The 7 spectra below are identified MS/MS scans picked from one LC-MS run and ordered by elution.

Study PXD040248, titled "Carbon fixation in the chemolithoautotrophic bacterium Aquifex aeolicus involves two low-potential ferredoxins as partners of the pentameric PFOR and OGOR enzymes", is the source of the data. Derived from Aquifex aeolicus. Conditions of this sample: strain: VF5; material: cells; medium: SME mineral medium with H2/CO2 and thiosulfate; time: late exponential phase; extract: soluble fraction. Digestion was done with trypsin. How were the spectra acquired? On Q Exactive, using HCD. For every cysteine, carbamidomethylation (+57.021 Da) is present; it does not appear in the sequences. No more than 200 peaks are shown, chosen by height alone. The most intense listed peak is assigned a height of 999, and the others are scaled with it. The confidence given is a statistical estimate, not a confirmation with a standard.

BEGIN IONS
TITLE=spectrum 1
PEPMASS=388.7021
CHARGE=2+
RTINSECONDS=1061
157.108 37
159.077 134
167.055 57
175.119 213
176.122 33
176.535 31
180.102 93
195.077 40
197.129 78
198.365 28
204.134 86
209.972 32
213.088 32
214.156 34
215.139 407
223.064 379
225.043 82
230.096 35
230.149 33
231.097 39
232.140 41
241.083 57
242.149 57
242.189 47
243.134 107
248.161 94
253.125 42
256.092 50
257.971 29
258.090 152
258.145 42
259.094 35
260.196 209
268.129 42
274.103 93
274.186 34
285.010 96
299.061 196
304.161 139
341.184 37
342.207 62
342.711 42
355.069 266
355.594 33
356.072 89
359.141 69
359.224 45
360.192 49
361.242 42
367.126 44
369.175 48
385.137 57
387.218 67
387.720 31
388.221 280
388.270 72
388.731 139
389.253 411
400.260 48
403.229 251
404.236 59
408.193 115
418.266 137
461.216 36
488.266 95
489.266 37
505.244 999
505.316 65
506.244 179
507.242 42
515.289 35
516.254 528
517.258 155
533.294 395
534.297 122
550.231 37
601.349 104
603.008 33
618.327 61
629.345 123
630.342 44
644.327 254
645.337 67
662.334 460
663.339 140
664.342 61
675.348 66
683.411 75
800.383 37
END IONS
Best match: TGIPCTK (0.95)
Bonds covered: 5 of 6
Observed mass: 775.390 Da
Peak identities: 248.161 y(2), 408.193 y(3), 505.244 y(4), 253.125 y(4)++, 618.327 y(5), 675.348 y(6), 159.077 b(2), 230.149 y(2)-H2O, 506.244 y(4) isotope

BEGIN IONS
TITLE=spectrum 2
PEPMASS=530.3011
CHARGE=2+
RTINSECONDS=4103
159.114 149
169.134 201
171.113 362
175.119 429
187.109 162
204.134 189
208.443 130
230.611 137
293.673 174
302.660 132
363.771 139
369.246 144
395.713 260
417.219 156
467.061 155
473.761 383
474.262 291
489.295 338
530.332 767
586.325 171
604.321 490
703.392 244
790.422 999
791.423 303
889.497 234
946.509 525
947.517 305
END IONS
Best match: LGVSVDWKR (0.99)
Bonds covered: 7 of 8
Observed mass: 1058.588 Da
Peak identities: 175.119 y(1), 489.295 y(3), 604.321 y(4), 302.660 y(4)++, 703.392 y(5), 790.422 y(6), 395.713 y(6)++, 889.497 y(7), 946.509 y(8), 473.761 y(8)++, 171.113 b(2), 159.114 int(VS-CO), 187.109 int(VS), 474.262 y(8)++ isotope, 791.423 y(6) isotope, 947.517 y(8) isotope

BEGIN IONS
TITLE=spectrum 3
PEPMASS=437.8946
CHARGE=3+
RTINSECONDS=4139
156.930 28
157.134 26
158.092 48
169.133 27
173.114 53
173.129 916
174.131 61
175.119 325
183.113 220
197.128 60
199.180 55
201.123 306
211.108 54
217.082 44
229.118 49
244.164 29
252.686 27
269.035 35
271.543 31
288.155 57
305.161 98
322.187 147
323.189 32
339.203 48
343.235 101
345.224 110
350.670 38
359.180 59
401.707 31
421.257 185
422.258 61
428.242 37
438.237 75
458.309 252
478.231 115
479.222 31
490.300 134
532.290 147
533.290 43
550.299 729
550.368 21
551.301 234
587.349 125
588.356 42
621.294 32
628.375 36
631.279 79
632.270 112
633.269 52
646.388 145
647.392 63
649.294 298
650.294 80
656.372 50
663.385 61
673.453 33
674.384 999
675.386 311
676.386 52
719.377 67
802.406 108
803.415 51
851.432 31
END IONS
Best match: KAYDNGIEVFR (0.99)
Bonds covered: 6 of 10
Observed mass: 1310.662 Da
Peak identities: 175.119 y(1), 322.187 y(2), 421.257 y(3), 550.299 y(4), 663.385 y(5), 478.231 b(4), 649.294 b(6), 158.092 y(1)-NH3, 305.161 y(2)-NH3, 532.290 y(4)-H2O, 183.113 b(2)-NH3, 631.279 b(6)-H2O, 632.270 b(6)-NH3, 323.189 y(2) isotope, 422.258 y(3) isotope, 533.290 y(4)-H2O isotope, 551.301 y(4) isotope, 633.269 b(6)-NH3 isotope, 650.294 b(6) isotope

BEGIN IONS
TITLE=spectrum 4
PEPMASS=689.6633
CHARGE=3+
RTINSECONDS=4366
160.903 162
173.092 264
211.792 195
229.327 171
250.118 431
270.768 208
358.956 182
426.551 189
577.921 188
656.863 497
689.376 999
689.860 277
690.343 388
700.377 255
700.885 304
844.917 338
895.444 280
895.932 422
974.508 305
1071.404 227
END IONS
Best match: NYTCESPQIQSDKVLER (0.90)
Bonds covered: 5 of 16
Observed mass: 2065.968 Da
Peak identities: 974.508 y(8), 656.863 y(11)++, 700.377 y(12)++, 844.917 y(14)++, 895.444 y(15)++, 250.118 a(2), 700.885 y(12)++ isotope

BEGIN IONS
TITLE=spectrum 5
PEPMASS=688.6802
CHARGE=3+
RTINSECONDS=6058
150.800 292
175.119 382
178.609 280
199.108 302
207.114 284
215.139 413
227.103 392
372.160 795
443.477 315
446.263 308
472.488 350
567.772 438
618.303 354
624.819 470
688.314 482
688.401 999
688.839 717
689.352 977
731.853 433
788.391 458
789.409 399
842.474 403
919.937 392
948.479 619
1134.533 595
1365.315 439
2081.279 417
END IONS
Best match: EIM(ox)VINTLGETAEDTQKR (0.90)
Bonds covered: 5 of 17
Observed mass: 2063.019 Da
Peak identities: 175.119 y(1), 948.479 y(8), 1134.533 y(10), 567.772 y(10)++, 731.853 y(13)++, 788.391 y(14)++, 372.160 b(3)-H2O, 215.139 a(2)

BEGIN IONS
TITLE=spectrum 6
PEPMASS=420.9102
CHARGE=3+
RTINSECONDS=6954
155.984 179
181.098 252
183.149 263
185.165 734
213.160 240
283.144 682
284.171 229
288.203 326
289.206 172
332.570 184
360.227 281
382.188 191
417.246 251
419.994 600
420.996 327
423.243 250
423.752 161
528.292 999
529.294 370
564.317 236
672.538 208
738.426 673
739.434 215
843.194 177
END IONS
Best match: VIFYPLPFHK (0.99)
Bonds covered: 5 of 9
Observed mass: 1259.709 Da
Peak identities: 284.171 y(2), 528.292 y(4), 738.426 y(6), 213.160 b(2), 360.227 b(3), 185.165 a(2), 382.188 int(PFH), 529.294 y(4) isotope, 739.434 y(6) isotope

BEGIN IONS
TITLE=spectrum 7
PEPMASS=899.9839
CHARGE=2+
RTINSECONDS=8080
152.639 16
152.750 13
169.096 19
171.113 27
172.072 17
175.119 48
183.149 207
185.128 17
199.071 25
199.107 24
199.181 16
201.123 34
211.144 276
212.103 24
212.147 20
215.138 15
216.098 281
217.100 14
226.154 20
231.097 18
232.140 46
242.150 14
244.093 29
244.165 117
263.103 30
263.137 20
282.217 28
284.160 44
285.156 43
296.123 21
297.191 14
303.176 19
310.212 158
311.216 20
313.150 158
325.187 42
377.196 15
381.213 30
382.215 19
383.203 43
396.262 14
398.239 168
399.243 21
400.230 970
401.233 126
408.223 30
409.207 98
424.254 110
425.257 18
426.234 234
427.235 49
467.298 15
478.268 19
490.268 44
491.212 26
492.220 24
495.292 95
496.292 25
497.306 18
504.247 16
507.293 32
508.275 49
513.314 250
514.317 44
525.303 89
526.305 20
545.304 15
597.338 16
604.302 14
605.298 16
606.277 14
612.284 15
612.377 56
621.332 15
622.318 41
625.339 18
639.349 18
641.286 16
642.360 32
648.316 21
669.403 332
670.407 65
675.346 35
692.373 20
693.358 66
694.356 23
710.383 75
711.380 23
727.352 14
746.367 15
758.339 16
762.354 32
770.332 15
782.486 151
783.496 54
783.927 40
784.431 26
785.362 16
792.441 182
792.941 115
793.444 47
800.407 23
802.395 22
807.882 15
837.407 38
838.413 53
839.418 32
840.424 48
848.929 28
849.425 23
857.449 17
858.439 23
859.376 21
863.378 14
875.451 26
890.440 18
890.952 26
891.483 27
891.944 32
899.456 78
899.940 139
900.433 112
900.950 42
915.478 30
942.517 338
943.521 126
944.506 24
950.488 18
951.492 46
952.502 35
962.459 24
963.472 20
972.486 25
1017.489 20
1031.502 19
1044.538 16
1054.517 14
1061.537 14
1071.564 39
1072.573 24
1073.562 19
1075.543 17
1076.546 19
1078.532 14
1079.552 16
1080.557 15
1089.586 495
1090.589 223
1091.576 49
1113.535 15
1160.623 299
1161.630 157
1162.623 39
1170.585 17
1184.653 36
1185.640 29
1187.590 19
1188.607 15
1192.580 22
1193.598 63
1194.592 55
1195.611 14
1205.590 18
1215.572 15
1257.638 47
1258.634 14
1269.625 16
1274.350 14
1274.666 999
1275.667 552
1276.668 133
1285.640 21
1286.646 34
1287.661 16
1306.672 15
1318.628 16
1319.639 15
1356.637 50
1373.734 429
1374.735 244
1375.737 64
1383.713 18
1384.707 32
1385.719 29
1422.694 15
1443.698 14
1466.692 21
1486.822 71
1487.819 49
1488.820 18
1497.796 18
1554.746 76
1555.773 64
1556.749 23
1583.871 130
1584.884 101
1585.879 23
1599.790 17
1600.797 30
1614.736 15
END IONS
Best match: TNPLVNAFCLGVIPAGR (0.98)
Bonds covered: 15 of 16
Observed mass: 1797.953 Da
Peak identities: 175.119 y(1), 232.140 y(2), 303.176 y(3), 400.230 y(4), 513.314 y(5), 612.377 y(6), 669.403 y(7), 782.486 y(8), 942.517 y(9), 1089.586 y(10), 1160.623 y(11), 1274.666 y(12), 1373.734 y(13), 1486.822 y(14), 1583.871 y(15), 792.441 y(15)++, 216.098 b(2), 313.150 b(3), 426.234 b(4), 525.303 b(5), 639.349 b(6), 710.383 b(7), 857.449 b(8), 1017.489 b(9), 1187.590 b(11), 1286.646 b(12), 383.203 y(4)-NH3, 1257.638 y(12)-NH3, 783.927 y(15)-NH3++, 199.071 b(2)-NH3, 296.123 b(3)-NH3, 408.223 b(4)-H2O, 409.207 b(4)-NH3, 507.293 b(5)-H2O, 508.275 b(5)-NH3, 621.332 b(6)-H2O, 622.318 b(6)-NH3, 692.373 b(7)-H2O, 693.358 b(7)-NH3, 840.424 b(8)-NH3, 1113.535 b(10)-NH3, 1269.625 b(12)-NH3, 285.156 a(3), 398.239 a(4), 497.306 a(5), 169.096 int(PA), 171.113 int(LG), 183.149 int(PL-CO), 211.144 int(PL), 212.103 int(NP), 310.212 int(PLV), 325.187 int(NPL), 424.254 int(NPLV), 495.292 int(PLVNA), 642.360 int(PLVNAF), 212.147 int(PL) isotope, 217.100 b(2) isotope, 311.216 int(PLV) isotope, 399.243 a(4) isotope, 401.233 y(4) isotope, 425.257 int(NPLV) isotope, 427.235 b(4) isotope, 496.292 int(PLVNA) isotope, 514.317 y(5) isotope, 526.305 b(5) isotope, 670.407 y(7) isotope, 694.356 b(7)-NH3 isotope, 711.380 b(7) isotope, 783.496 y(8) isotope, 784.431 y(15)-NH3++ isotope, 792.941 y(15)++ isotope, 793.444 y(15)++ 2nd isotope, 943.521 y(9) isotope, 1090.589 y(10) isotope, 1161.630 y(11) isotope, 1258.634 y(12)-NH3 isotope, 1275.667 y(12) isotope, 1276.668 y(12) 2nd isotope, 1374.735 y(13) isotope, 1375.737 y(13) 2nd isotope, 1487.819 y(14) isotope, 1488.820 y(14) 2nd isotope, 1584.884 y(15) isotope, 1585.879 y(15) 2nd isotope
Further peaks fit a co-eluting peptide: FDLDINQIYEEQLR, charge 2, m/z 898.44; its peaks: 263.103 b(2), 491.212 b(4), 545.304 y(4), 837.407 y(6), 950.488 y(7)